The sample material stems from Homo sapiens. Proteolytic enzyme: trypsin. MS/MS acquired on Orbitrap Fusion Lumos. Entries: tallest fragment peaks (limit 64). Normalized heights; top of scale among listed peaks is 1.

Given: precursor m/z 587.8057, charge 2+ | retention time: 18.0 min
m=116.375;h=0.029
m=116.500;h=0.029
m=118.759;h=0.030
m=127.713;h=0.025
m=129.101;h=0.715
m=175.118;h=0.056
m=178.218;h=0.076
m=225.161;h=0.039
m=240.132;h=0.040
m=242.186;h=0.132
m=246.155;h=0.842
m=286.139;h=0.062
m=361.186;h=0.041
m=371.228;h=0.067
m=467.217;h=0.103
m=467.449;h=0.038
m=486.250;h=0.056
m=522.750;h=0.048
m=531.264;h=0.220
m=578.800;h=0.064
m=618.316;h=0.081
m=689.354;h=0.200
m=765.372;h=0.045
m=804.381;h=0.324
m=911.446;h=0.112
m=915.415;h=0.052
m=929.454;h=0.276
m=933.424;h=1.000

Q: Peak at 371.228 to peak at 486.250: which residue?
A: The two peaks differ by 115.022; this matches aspartate (D), residue mass 115.027.

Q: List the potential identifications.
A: {"LKEDAEKDAR": 0.99}

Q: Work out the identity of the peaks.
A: 175.118 (y1) | 246.155 (y2) | 361.186 (y3) | 618.316 (y5) | 689.354 (y6) | 804.381 (y7) | 933.424 (y8) | 467.217 (y8++) | 531.264 (y9++) | 242.186 (b2) | 371.228 (b3) | 486.250 (b4) | 929.454 (b8) | 915.415 (y8-H2O) | 522.750 (y9-NH3++) | 225.161 (b2-NH3) | 911.446 (b8-H2O) | 578.800 (precursor-H2O++)

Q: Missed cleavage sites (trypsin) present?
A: Yes, 2; the enzyme did not cut after K2 and K7.

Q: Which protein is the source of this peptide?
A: Guanine nucleotide-binding protein G(t) subunit alpha-1 (GNAT1, P11488), residues 19 to 28.

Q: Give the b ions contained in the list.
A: b2, b3, b4 and b8.